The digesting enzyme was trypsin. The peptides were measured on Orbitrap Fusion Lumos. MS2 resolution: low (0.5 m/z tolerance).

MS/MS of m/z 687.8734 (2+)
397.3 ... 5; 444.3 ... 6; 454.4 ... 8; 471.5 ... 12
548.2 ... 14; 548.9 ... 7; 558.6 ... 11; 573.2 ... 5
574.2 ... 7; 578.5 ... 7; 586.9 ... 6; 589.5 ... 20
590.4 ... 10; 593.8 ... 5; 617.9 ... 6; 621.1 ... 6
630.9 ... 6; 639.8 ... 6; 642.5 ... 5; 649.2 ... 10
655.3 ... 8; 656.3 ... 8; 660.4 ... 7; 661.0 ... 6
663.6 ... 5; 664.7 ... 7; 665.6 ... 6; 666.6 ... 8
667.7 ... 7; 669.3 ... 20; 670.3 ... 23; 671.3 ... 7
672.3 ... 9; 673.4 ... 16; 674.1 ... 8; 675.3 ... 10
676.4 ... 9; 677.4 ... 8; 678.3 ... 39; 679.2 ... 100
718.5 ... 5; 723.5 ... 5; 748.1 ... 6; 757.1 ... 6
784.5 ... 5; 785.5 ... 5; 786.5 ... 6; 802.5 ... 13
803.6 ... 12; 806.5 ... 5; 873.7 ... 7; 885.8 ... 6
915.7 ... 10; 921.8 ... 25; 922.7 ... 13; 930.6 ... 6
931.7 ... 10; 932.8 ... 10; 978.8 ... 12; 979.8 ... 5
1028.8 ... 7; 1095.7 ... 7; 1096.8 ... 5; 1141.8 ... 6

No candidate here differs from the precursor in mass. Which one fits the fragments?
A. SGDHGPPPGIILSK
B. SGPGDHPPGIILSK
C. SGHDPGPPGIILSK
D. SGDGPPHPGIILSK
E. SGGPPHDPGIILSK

Answer: A (SGDHGPPPGIILSK). In terms of matched b and y ions, the counts are 11 for A, 6 for B, 8 for C, 7 for D and 8 for E.

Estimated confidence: high
Marked peaks:
y9+	921.8
y10+	978.8
y11++	558.6
b4+	397.3
b5+	454.4
b9+	802.5
b10+	915.7
b11+	1028.8
b12+	1141.8
b9-H2O+	784.5
prec-H2O++	679.2
y9+ isotope	922.7
y10+ isotope	979.8